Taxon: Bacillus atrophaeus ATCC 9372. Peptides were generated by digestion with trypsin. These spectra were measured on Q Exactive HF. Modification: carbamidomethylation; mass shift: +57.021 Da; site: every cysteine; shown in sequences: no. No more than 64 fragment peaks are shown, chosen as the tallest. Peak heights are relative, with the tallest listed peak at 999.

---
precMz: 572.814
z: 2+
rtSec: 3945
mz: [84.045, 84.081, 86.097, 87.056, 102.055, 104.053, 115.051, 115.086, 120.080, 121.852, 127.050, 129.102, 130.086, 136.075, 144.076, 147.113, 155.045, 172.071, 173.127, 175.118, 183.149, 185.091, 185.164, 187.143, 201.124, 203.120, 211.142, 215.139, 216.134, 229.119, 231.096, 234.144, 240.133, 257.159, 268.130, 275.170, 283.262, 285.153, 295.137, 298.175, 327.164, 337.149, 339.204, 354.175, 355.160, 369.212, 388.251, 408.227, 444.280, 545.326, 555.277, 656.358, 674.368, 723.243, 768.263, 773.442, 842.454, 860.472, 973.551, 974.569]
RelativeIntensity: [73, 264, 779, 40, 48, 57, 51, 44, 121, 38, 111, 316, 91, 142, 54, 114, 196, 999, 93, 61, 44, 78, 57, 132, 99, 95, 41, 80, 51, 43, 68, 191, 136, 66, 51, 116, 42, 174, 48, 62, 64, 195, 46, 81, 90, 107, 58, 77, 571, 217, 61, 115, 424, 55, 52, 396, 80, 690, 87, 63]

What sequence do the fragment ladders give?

With m/z 572.814 and charge 2+, the precursor has a neutral mass of 1143.613 Da.

The y ions, taken from the C-terminus, build up from water plus a proton (19.018):
y1 147.113: +128.095 = K
y2 234.144: +87.031 = S
y4 444.280: +210.136 = possibly L/I + P
y5 545.326: +101.046 = T
y6 674.368: +129.042 = E
y7 773.442: +99.074 = V
y8 860.472: +87.030 = S
y9 973.551: +113.079 = L/I
Last y ion to MH+: 171.07 = possibly G + N

b ladder as read from the N-terminus, with a proton (1.007) as the base:
b2 172.071: +171.064 = possibly G + N
b3 285.153: +113.082 = L/I

The steps fix (171.064 Da)LSVET(210.136 Da)SK, where a mass stands for residues that they leave open. Mass does not tell L from I, so L stands for either.

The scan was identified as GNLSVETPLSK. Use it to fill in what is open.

GN weighs 171.064, for the gap of 171.064.
PL weighs 210.137, for the gap of 210.136.
Its calculated mass is 1143.614 Da, and the precursor gives 1143.613.

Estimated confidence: confident
Interpreted peaks: 147.113 y1 +K, 234.144 y2 +S, 444.280 y4 +PL, 545.326 y5 +T, 674.368 y6 +E, 773.442 y7 +V, 860.472 y8 +S, 973.551 y9 +L, 172.071 b2 +GN, 285.153 b3 +L, 129.102 y1-H2O, 130.086 y1-NH3, 216.134 y2-H2O, 656.358 y6-H2O, 842.454 y8-H2O, 155.045 b2-NH3, 268.130 b3-NH3, 354.175 b4-H2O, 355.160 b4-NH3, 144.076 a2, 257.159 a3, 173.127 LS-CO internal, 183.149 PL-CO internal, 201.124 LS internal, 211.142 PL internal, 229.119 VE internal, 231.096 ET internal, 298.175 PLS internal, 84.045 immonium E-H2O, 84.081 immonium K-NH3, 86.097 immonium L/I, 87.056 immonium N, 102.055 immonium E